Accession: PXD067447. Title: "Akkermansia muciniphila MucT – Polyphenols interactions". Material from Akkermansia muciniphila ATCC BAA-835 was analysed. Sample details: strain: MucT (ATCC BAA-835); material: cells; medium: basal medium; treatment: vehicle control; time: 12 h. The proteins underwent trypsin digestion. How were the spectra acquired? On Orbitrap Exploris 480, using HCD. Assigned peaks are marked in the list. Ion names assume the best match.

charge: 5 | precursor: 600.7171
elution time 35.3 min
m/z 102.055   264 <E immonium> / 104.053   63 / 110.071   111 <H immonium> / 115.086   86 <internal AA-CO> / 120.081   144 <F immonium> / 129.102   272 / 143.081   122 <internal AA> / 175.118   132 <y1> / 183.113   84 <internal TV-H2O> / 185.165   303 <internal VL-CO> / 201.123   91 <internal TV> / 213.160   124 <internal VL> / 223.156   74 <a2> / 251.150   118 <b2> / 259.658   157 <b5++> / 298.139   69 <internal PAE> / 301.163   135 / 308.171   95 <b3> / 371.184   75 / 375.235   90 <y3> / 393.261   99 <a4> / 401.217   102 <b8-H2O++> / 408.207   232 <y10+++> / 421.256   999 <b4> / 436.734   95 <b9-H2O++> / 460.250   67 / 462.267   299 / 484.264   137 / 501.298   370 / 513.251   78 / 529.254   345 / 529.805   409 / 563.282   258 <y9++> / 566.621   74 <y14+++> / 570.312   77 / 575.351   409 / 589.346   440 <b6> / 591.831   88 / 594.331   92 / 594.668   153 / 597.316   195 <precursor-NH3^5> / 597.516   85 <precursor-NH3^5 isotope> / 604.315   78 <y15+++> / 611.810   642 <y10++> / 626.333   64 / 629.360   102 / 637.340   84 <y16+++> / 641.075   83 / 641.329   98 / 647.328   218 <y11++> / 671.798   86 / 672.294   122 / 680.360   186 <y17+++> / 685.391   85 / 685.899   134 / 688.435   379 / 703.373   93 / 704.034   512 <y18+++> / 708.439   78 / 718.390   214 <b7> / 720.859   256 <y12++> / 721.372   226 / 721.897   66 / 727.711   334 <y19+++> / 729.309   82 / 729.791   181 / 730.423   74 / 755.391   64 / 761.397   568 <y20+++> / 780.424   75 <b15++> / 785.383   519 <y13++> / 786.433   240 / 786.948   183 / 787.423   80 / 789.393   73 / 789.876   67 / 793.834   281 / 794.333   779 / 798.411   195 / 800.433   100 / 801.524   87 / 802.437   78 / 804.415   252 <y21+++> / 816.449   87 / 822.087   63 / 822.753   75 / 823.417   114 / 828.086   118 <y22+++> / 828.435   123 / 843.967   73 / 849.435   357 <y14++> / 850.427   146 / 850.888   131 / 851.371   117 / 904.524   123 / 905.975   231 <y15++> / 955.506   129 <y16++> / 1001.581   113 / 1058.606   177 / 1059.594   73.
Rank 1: HLGIPAETAAEVLKEFAPPGHRC(pam)ETVR [65%]
Neutral mass: 2998.549 Da